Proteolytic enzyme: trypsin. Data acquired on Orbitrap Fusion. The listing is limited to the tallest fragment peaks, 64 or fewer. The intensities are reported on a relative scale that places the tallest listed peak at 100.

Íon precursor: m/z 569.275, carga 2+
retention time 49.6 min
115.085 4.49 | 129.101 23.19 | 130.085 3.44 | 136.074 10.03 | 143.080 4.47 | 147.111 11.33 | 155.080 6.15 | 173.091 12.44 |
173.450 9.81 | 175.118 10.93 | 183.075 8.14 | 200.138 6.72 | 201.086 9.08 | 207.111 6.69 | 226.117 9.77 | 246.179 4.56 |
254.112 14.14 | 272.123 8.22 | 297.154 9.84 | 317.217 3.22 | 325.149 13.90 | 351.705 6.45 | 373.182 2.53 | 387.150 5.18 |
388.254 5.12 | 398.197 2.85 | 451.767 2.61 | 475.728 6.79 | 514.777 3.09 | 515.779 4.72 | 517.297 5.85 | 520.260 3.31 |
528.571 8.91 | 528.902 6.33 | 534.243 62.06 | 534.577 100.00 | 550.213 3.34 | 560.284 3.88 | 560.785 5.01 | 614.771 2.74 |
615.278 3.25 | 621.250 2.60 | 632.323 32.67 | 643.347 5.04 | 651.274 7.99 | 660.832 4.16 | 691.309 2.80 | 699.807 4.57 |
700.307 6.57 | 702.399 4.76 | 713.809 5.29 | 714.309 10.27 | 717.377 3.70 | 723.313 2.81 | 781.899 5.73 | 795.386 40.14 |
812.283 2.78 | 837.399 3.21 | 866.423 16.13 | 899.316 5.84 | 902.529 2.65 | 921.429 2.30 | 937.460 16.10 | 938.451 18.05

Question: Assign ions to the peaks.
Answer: y1+ at 147.111, y2+ at 246.179, y3+ at 317.217, y4+ at 388.254, y5+ at 517.297, y6+ at 632.323, y7+ at 795.386, y7++ at 398.197, y8+ at 866.423, y9+ at 937.460, b2+ at 201.086, b3+ at 272.123, b6+ at 621.250, y1-H2O+ at 129.101, y1-NH3+ at 130.085, b2-H2O+ at 183.075, b3-H2O+ at 254.112, b4-H2O+ at 325.149, a2+ at 173.091, internal DEAA at 387.150, immonium Y at 136.074

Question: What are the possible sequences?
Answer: EAAAYDEAAVK - 0.99

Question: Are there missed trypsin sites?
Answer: None.

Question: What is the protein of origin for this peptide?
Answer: 4Fe-4S ferredoxin (ABID13_003705, A0A3E2V8T7, Enterocloster citroniae), residues 64 to 74; it is shared, with other genes numbering 1.